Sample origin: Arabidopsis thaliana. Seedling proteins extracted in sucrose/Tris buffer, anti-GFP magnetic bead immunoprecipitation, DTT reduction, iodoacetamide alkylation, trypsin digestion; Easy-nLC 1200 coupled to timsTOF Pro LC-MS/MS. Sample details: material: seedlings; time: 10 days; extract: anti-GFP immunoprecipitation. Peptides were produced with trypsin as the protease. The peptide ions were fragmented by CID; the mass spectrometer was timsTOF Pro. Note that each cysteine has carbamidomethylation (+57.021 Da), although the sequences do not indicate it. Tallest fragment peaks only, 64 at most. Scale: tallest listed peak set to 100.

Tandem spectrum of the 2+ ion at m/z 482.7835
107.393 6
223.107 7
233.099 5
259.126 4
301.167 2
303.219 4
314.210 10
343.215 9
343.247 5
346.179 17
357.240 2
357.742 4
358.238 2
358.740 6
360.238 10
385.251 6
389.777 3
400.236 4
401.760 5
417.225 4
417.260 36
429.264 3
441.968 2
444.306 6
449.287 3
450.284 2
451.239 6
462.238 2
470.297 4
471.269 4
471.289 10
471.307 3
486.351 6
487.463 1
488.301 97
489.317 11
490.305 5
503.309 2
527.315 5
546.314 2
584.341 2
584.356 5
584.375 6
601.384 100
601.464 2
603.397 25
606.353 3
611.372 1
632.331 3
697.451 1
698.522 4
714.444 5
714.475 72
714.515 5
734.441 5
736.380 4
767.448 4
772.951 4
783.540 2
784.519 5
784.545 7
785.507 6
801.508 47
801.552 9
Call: YSLLAGGKR
Match probability: 99%
Formula: C43H73N13O12; Explained intensity: 67%; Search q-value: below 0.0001; Precursor neutral mass: 963.552 Da; Order taken from the database: K8-R9
Marked peaks: 223.107 a2; 233.099 b2-H2O; 303.219 y2; 314.210 internal SLL; 343.215 y3-NH3; 346.179 b3-H2O; 357.742 y7++; 360.238 y3; 385.251 internal SLLA; 400.236 y4-NH3; 417.260 y4; 471.269 y5-NH3; 488.301 y5; 584.356 y6-NH3; 601.384 y6; 697.451 y7-NH3; 714.475 y7; 801.508 y8